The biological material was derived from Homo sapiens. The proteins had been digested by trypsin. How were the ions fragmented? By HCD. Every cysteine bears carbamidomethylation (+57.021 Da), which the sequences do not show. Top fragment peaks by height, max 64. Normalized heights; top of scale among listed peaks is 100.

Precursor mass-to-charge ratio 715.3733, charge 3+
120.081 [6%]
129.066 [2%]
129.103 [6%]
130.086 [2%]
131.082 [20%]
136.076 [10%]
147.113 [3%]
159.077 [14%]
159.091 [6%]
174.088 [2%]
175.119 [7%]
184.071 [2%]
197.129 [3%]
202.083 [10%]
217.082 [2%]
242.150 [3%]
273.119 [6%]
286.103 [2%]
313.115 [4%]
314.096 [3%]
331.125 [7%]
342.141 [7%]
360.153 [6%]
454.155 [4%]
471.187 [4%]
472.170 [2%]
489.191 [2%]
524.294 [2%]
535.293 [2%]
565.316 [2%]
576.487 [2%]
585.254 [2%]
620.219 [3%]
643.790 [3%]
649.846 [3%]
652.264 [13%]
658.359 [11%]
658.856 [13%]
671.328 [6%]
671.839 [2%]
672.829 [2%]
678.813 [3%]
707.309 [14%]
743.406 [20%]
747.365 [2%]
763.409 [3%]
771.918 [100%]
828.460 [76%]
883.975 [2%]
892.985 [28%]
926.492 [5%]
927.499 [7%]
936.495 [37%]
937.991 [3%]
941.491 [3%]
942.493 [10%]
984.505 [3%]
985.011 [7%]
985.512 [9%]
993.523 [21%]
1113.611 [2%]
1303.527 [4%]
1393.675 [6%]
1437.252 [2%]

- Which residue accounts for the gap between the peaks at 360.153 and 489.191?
  For a gap of 129.038, the match is glutamate (E), with residue mass 129.043.

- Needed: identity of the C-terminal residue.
  R (arginine).

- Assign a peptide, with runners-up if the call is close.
  SANSELGGIWSVGQRIWQR (confident, 99%)

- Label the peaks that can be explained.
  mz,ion
771.918,y(13)²⁺
828.460,y(14)²⁺
936.495,y(16)²⁺
892.985,y(15)²⁺
993.523,y(17)²⁺
743.406,y(12)²⁺
131.082,a(2)
159.077,b(2)
658.856,y(10)²⁺ iso1
658.359,y(10)²⁺
202.083,internal-NS
985.512,b(18)²⁺
331.125,internal-NSE
175.119,y(1)
342.141,b(4)-H2O
927.499,y(16)-H2O²⁺
985.011,y(17)-NH3²⁺
273.119,b(3)
159.091,W immonium
360.153,b(4)
926.492,y(7)-NH3
471.187,b(5)-H2O
313.115,internal-NSE-H2O
984.505,y(17)-H2O²⁺
649.846,y(10)-NH3²⁺
763.409,y(13)-NH3²⁺
174.088,internal-NS-CO
184.071,internal-NS-H2O
565.316,y(9)²⁺
472.170,b(5)-NH3
883.975,y(15)-H2O²⁺
585.254,b(6)-NH3
489.191,b(5)
217.082,internal-SE

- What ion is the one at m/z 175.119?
  At m/z 175.119: y(1), corresponding to the last residue (R), charge 1+.

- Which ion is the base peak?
  The peak at m/z 771.918 belongs to y(13)²⁺, i.e. the last 13 residues (GGIWSVGQRIWQR), charge 2+.